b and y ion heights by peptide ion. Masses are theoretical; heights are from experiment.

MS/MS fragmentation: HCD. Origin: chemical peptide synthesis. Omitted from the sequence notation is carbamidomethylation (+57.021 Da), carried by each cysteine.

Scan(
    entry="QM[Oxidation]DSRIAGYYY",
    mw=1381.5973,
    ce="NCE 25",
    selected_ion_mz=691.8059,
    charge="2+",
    peaks=[(345.145, 100, "y2"), (182.081, 64, "y1"), (1038.467, 62, "b9"), (519.737, 31, "b9^2+"), (1107.510, 21, "y9"), (601.269, 19, "b10^2+"), (875.404, 17, "b8"), (1201.531, 15, "b10"), (818.383, 14, "b7"), (992.484, 9, "y8"), (438.206, 8, "b8^2+"), (276.101, 4, "b2")]
)

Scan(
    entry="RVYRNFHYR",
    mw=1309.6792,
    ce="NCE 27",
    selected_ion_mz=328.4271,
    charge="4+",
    peaks=[(338.182, 100, "y2"), (345.196, 58, "b5^2+"), (418.730, 33, "b6^2+"), (175.119, 23, "y1"), (288.174, 20, "b4^2+"), (419.240, 18, "b3"), (475.241, 17, "y3"), (238.124, 14, "y3^2+"), (256.177, 10, "b2"), (385.533, 8, "y8^3+"), (487.259, 8, "b7^2+"), (528.262, 8, "y7^2+"), (577.796, 7, "y8^2+"), (325.175, 5, "b7^3+"), (311.658, 3, "y4^2+"), (736.353, 3, "y5"), (352.510, 2, "y7^3+"), (368.680, 2, "y5^2+"), (446.730, 2, "y6^2+"), (622.310, 2, "y4"), (575.341, 2, "b4")]
)

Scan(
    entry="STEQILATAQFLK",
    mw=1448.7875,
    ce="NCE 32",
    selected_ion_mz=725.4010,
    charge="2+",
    peaks=[(891.530, 100, "y8"), (778.446, 75, "y7"), (446.188, 43, "b4"), (707.409, 42, "y6"), (1004.614, 33, "y9"), (407.265, 23, "y3"), (606.361, 21, "y5"), (189.087, 20, "b2"), (559.272, 19, "b5"), (535.324, 15, "y4"), (147.113, 14, "y1"), (318.130, 13, "b3"), (260.197, 11, "y2"), (1132.672, 10, "y10"), (1261.715, 4, "y11"), (672.356, 3, "b6"), (743.393, 2, "b7"), (844.441, 1, "b8")]
)

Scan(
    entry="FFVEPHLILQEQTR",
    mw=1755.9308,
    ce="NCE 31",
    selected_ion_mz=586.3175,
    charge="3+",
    peaks=[(617.849, 100, "y10^2+"), (731.904, 40, "y12^2+"), (887.495, 34, "y7"), (774.410, 30, "y6"), (295.144, 28, "b2"), (569.322, 26, "y9^2+"), (1000.579, 24, "y8"), (805.438, 21, "y13^2+"), (661.326, 16, "y5"), (533.268, 10, "y4"), (682.370, 7, "y11^2+"), (1234.690, 6, "y10"), (404.225, 5, "y3"), (1137.637, 4, "y9"), (175.119, 3, "y1"), (394.213, 2, "b3"), (757.367, 2, "b6"), (379.187, 2, "b6^2+"), (870.451, 2, "b7"), (276.167, 2, "y2"), (435.729, 2, "b7^2+"), (983.535, 1, "b8"), (523.255, 1, "b4"), (1363.733, 1, "y11"), (387.709, 1, "y6^2+"), (1096.619, 1, "b9"), (492.271, 1, "b8^2+")]
)

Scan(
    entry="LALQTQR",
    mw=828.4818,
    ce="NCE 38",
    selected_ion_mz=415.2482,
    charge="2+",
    peaks=[(175.119, 100, "y1"), (645.368, 53, "y5"), (716.405, 46, "y6"), (185.128, 45, "b2"), (532.284, 43, "y4"), (404.225, 31, "y3"), (303.178, 11, "y2")]
)

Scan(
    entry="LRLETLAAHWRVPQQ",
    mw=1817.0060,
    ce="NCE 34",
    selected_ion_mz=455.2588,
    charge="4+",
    peaks=[(512.319, 100, "b4"), (613.367, 89, "b5"), (270.192, 69, "b2"), (147.076, 61, "y1"), (813.437, 56, "y6"), (475.751, 53, "y7^2+"), (449.926, 46, "b11^3+"), (383.277, 43, "b3"), (546.789, 29, "y9^2+"), (372.188, 29, "y3"), (868.525, 26, "b8"), (557.986, 25, "b14^3+"), (674.386, 24, "b11^2+"), (515.300, 22, "b13^3+"), (726.451, 20, "b6"), (627.357, 19, "y5"), (603.331, 15, "y10^2+"), (723.920, 13, "b12^2+"), (511.270, 13, "y8^2+"), (482.949, 13, "b12^3+"), (950.495, 12, "y7"), (797.488, 12, "b7"), (256.663, 11, "b4^2+"), (653.854, 11, "y11^2+"), (307.187, 9, "b5^2+"), (1021.533, 8, "y8"), (836.476, 7, "b14^2+"), (503.296, 6, "b9^2+"), (1092.570, 5, "y9"), (471.256, 4, "y4"), (568.981, 3, "y14^3+"), (275.135, 3, "y2")]
)

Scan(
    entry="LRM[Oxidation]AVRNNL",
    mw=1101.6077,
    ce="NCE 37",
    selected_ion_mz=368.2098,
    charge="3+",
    peaks=[(270.192, 100, "b2"), (417.228, 43, "b3"), (132.102, 43, "y1"), (372.221, 42, "b6^2+"), (488.265, 35, "b4"), (209.118, 33, "b3^2+"), (429.242, 25, "b7^2+"), (516.289, 22, "y4"), (486.264, 19, "b8^2+"), (587.333, 16, "b5")]
)

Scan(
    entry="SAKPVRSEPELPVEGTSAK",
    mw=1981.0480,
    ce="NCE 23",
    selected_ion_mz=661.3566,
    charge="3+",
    peaks=[(848.449, 100, "y16^2+"), (597.828, 47, "b11^2+"), (788.415, 40, "y8"), (394.711, 29, "y8^2+"), (428.238, 15, "b8^2+"), (541.285, 13, "b10^2+"), (1194.648, 10, "b11"), (912.497, 9, "y17^2+"), (564.301, 8, "y11^2+"), (760.409, 6, "b14^2+"), (1127.594, 5, "y11"), (451.253, 5, "y9^2+"), (646.354, 5, "b12^2+"), (463.251, 5, "y5"), (901.499, 5, "y9"), (592.294, 5, "y6"), (287.171, 5, "b3"), (855.468, 5, "b8"), (1081.564, 4, "b10"), (691.362, 3, "y7"), (695.888, 3, "b13^2+"), (159.076, 3, "b2"), (147.113, 3, "y1"), (839.444, 2, "b16^2+"), (918.479, 2, "b18^2+"), (799.923, 2, "y15^2+"), (476.764, 1, "b9^2+"), (218.150, 1, "y2"), (320.200, 1, "b6^2+"), (882.960, 1, "b17^2+"), (1030.542, 1, "y10"), (305.182, 1, "y3")]
)

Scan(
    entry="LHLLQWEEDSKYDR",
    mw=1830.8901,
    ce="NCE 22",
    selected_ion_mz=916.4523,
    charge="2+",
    peaks=[(251.150, 100, "b2"), (364.234, 92, "b3"), (791.381, 78, "y12^2+"), (1227.528, 55, "y9"), (605.377, 54, "b5"), (668.336, 51, "y5"), (1355.586, 50, "y10"), (1468.670, 48, "y11"), (477.318, 47, "b4"), (859.910, 37, "y13^2+"), (1041.448, 37, "y8"), (1581.754, 37, "y12"), (175.119, 33, "y1"), (1164.568, 33, "b9"), (1657.786, 25, "b13"), (912.406, 24, "y7"), (453.209, 18, "y3"), (783.363, 15, "y6"), (920.499, 13, "b7"), (1379.695, 12, "b11"), (290.146, 9, "y2"), (1049.542, 8, "b8"), (581.304, 7, "y4")]
)

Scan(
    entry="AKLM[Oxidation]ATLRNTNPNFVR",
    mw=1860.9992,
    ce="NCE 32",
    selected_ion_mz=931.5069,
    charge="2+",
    peaks=[(175.119, 100, "y1"), (632.344, 33, "b6"), (632.352, 33, "y5"), (200.139, 24, "b2"), (961.485, 24, "y8"), (701.881, 23, "y12^2+"), (615.835, 23, "b11^2+"), (615.839, 23, "y10^2+"), (746.394, 15, "y6"), (847.442, 12, "y7"), (313.223, 11, "b3"), (666.363, 11, "y11^2+"), (274.187, 10, "y2"), (721.383, 10, "b13^2+"), (421.256, 8, "y3"), (1230.662, 7, "b11"), (1230.670, 7, "y10"), (844.451, 6, "b15^2+"), (794.917, 5, "b14^2+")]
)

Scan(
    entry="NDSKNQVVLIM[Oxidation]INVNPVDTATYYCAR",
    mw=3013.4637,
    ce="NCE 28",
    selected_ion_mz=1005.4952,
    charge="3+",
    peaks=[(1005.520, 100, "b18^2+"), (1316.594, 25, "y11"), (1430.637, 13, "y12"), (885.442, 10, "b8"), (1120.473, 10, "y9"), (1111.611, 8, "b10"), (998.527, 7, "b9"), (833.361, 5, "y6"), (786.374, 5, "b7"), (569.250, 5, "y4"), (175.119, 4, "y1"), (658.801, 4, "y11^2+"), (1219.541, 4, "y10"), (904.398, 4, "y7"), (629.827, 4, "b11^2+"), (687.306, 3, "b6"), (406.187, 3, "y3"), (1065.522, 3, "y18^2+"), (499.767, 3, "b9^2+"), (732.313, 3, "y5"), (1258.646, 2, "b11")]
)

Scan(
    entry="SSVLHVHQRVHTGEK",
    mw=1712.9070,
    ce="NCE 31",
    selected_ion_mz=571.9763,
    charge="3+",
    peaks=[(572.323, 100, "b10^2+"), (664.353, 40, "y11^2+"), (720.895, 31, "y12^2+"), (595.823, 18, "y10^2+"), (546.289, 14, "y9^2+"), (770.429, 12, "y13^2+"), (274.140, 10, "b3"), (784.408, 9, "b14^2+"), (147.113, 8, "y1"), (175.071, 7, "b2"), (524.283, 5, "b5"), (434.225, 5, "y4"), (1091.570, 3, "y9"), (477.759, 3, "y8^2+"), (623.351, 3, "b6"), (640.852, 3, "b11^2+"), (333.177, 2, "y3"), (813.945, 2, "y14^2+"), (719.887, 2, "b13^2+"), (954.512, 2, "y8"), (571.283, 2, "y5"), (387.224, 1, "b4"), (670.352, 1, "y6"), (522.789, 1, "b9^2+"), (760.410, 1, "b7"), (167.092, 1, "y3^2+"), (276.155, 1, "y2"), (1190.639, 1, "y10"), (826.453, 1, "y7")]
)

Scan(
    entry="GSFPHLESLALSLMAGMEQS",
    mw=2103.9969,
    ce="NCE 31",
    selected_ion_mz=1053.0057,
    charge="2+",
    peaks=[(1152.605, 100, "b11"), (1039.521, 63, "b10"), (1239.637, 55, "b12"), (1352.721, 54, "b13"), (234.108, 54, "y2"), (1483.761, 38, "b14"), (968.484, 36, "b9"), (639.325, 30, "b6"), (1611.820, 29, "b16"), (1554.798, 27, "b15"), (526.241, 27, "b5"), (742.384, 24, "b14^2+")]
)